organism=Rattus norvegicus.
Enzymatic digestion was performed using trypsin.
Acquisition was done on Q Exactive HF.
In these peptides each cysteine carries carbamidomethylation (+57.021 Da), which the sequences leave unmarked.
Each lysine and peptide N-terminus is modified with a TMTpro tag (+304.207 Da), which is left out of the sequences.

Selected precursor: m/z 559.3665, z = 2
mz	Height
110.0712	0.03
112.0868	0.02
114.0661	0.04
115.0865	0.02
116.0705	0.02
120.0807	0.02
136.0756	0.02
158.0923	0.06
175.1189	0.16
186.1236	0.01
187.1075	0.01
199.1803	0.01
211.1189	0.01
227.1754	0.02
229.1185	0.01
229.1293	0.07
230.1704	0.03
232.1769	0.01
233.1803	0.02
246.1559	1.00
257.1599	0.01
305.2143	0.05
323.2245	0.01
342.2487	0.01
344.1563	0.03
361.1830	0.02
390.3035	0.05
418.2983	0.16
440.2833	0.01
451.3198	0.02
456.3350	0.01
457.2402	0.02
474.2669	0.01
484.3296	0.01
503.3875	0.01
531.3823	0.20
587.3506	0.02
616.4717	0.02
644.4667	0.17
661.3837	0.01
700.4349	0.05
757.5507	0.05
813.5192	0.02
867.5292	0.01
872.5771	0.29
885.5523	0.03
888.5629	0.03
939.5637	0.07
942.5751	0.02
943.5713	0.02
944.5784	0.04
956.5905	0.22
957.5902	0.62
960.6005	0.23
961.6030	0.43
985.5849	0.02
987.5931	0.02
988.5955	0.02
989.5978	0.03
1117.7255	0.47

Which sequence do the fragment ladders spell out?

At charge 2+, a precursor m/z of 559.3665 gives a neutral mass of 1116.718 Da.

y ladder, starting at 19.018 for water plus a proton, read from the C-terminus:
y1 175.1189: +156.1011 = R
y2 246.1559: +71.0370 = A
y3 361.1830: +115.0271 = D
y4 474.2669: +113.0839 = L/I
y5 587.3506: +113.0837 = L/I
y6 700.4349: +113.0843 = L/I
From the last y ion to the intact peptide (MH+): 417.29 = L/I with the terminal +304.21

b ladder from the N-terminus, baseline proton = 1.007:
b1 418.2983: +417.2910 = L/I with the terminal +304.21
b2 531.3823: +113.0840 = L/I
b3 644.4667: +113.0844 = L/I
b4 757.5507: +113.0840 = L/I
b5 872.5771: +115.0264 = D
(MH+ - H2O) less the final b ion: 227.14 = possibly A + R, or L/I + N, or Q + V (order not shown)

The peptide comes out as LLILDAR, calculated mass 1116.719 Da. Note that the steps do not separate L from I.

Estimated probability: 99%
Assignments:
mz,ion
175.12,y1 +R
246.16,y2 +A
361.18,y3 +D
474.27,y4 +L
587.35,y5 +I
700.43,y6 +L
418.30,b1 +L
531.38,b2 +L
644.47,b3 +I
757.55,b4 +L
872.58,b5 +D
158.09,y1-NH3
229.13,y2-NH3
344.16,y3-NH3
457.24,y4-NH3
390.30,a1
503.39,a2
616.47,a3
1117.73,precursor
199.18,internal LI-CO
227.18,internal LI
229.12,internal LD
112.09,imm(R-NH3)
305.21,tag ion